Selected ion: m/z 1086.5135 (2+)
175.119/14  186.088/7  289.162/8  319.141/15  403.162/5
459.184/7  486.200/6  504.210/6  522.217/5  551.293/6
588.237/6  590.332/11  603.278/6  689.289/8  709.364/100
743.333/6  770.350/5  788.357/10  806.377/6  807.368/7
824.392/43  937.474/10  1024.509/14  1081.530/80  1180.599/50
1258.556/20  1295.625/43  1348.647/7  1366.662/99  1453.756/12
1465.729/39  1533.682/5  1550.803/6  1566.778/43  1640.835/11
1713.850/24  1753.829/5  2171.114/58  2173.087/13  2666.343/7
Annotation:
175.119,y1
289.162,y2
551.293,y4
709.364,y6
824.392,y7
937.474,y8
1024.509,y9
1081.530,y10
1180.599,y11
1295.625,y12
1366.662,y13
1465.729,y14
1566.778,y15
1713.850,y16
186.088,b2
459.184,b5
806.377,b8
1348.647,b14
807.368,y7-NH3
588.237,b6-H2O
689.289,b7-H2O
788.357,b8-H2O
Interpretation: GQDGTFTVADVGSLN[Deamidated]GTYVNR
ID confidence: 0.99
Chemical formula: C92H142N26O35 | Precursor error: -0.3 ppm | Backbone bonds with an ion: 15 of 20 | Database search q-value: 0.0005 | Taxon: Streptomyces rimosus | Observed mass: 2171.012 Da

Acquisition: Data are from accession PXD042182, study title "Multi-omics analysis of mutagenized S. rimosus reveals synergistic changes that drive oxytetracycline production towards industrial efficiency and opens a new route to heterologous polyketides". The sample was obtained from Streptomyces rimosus subsp. rimosus. Experimental condition: material: cells. Proteins were proteolysed with trypsin. For these measurements the instrument was Q Exactive HF. Fragment m/z values are singly charged equivalents where a charge could be assigned, and as recorded otherwise.